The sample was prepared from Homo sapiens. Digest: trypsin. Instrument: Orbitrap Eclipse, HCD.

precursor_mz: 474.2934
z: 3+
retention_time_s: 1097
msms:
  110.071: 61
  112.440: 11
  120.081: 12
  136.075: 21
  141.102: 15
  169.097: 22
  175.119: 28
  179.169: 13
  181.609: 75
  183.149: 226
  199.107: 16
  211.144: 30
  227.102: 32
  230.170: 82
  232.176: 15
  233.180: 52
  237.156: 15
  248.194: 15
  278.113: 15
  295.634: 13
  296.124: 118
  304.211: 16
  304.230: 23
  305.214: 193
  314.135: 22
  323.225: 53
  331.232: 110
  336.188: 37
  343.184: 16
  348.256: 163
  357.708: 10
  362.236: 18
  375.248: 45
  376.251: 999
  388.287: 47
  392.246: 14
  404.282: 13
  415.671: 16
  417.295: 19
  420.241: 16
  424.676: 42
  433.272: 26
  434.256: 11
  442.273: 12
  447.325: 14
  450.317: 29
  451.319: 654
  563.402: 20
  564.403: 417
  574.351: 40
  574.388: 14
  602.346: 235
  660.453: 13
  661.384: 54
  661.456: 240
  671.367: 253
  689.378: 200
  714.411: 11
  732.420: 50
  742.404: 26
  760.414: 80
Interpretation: (tmtpro)-APESAPLK(tmtpro) 0.99
Modifications: a TMTpro tag on the N-terminus and a TMTpro tag on K8; Elemental formula: C52[13C]14H111N11[15N]4O18; Precursor mass error: +0.1 ppm; Explained intensity: 81%; Cleavages seen: 6 of 7; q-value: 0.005; Termini: one end was not made by the enzyme; Order not fixed by the main ion series: P2-E3
Fragment annotation: internal-AP-CO = 141.10 | internal-AP = 169.10 | internal-PL-CO = 183.15 | internal-PE-CO = 199.11 | internal-PL = 211.14 | internal-PE = 227.10 | internal-PES-H2O = 296.12 | tag ion = 305.21 | internal-PES = 314.14 | y3++ = 331.23 | a1+ = 348.26 | b1+ = 376.25 | y1+ = 451.32 | y2+ = 564.40 | a3+ = 574.35 | b3+ = 602.35 | a4+ = 661.38 | y3+ = 661.46 | b4-H2O+ = 671.37 | b4+ = 689.38 | a5+ = 732.42 | b5-H2O+ = 742.40 | b5+ = 760.41